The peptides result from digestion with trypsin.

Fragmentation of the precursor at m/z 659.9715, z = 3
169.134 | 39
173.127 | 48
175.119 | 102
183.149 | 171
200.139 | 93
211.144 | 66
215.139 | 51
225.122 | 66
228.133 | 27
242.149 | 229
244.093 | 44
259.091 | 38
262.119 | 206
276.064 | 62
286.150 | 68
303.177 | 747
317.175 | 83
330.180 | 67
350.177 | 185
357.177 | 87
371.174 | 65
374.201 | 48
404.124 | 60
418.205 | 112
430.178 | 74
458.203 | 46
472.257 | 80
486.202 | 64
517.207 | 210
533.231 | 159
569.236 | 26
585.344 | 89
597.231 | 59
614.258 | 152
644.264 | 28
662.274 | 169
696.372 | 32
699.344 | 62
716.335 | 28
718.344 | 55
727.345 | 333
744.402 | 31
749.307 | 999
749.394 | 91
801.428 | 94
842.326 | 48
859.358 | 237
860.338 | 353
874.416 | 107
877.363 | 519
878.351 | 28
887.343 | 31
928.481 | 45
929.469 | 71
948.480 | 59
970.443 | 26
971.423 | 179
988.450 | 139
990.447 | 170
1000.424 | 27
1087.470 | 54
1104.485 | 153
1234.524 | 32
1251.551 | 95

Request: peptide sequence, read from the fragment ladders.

Since the precursor at m/z 659.9715 has charge 3+, its neutral mass is 1976.893 Da.

y series | from C-terminus | start H2O + H+ (19.018):
y1 175.119: +156.101 = R
y2 303.177: +128.058 = Q
y3 418.205: +115.028 = D
y4 533.231: +115.026 = D
y5 662.274: +129.043 = E
y6 749.307: +87.033 = S
y7 877.363: +128.056 = Q
y8 990.447: +113.084 = L/I
y9 1104.485: +114.038 = N
y10 1251.551: +147.066 = F
Last y ion to MH+: 726.35 = an open gap

b ions, from the N-terminus, starting at a proton (1.007):
b2 242.149: +241.142 = maybe L/I + Q; order not shown
b3 357.177: +115.028 = D
b4 517.207: +160.030 = C(+57.02)
b5 614.258: +97.051 = P
b6 727.345: +113.087 = L/I
b7 874.416: +147.071 = F
b8 988.450: +114.034 = N

Result: <gap 241.142>DC(+57.02)PLFNLQSEDDQR, incomplete where a mass is shown. Leu and Ile weigh the same, so both are written L.

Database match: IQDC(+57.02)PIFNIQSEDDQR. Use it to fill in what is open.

IQ accounts for the 241.142 gap (calc. 241.143).
Its calculated mass is 1976.890 Da, and the precursor gives 1976.893.

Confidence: 0.99
Interpreted peaks: 175.119 (y(1)+); 183.149 (int PI-CO); 200.139 (int NI-CO); 211.144 (int PI); 225.122 (b(2)-NH3+); 228.133 (int NI); 242.149 (b(2)+); 244.093 (int QD); 262.119 (int FN); 276.064 (int DC(+57.02)); 286.150 (y(2)-NH3+); 303.177 (y(2)+); 357.177 (b(3)+); 371.174 (int C(+57.02)PI); 404.124 (int QDC(+57.02)); 418.205 (y(3)+); 430.178 (y(7)-H2O++); 472.257 (int PIFN); 486.202 (int DC(+57.02)PI); 517.207 (b(4)+); 533.231 (y(4)+); 597.231 (b(5)-NH3+); 614.258 (b(5)+); 644.264 (y(5)-H2O+); 662.274 (y(5)+); 699.344 (a(6)+); 727.345 (b(6)+); 749.307 (y(6)+); 859.358 (y(7)-H2O+); 860.338 (y(7)-NH3+); 874.416 (b(7)+); 877.363 (y(7)+); 970.443 (b(8)-H2O+); 971.423 (b(8)-NH3+); 988.450 (b(8)+); 990.447 (y(8)+); 1087.470 (y(9)-NH3+); 1104.485 (y(9)+); 1234.524 (y(10)-NH3+); 1251.551 (y(10)+)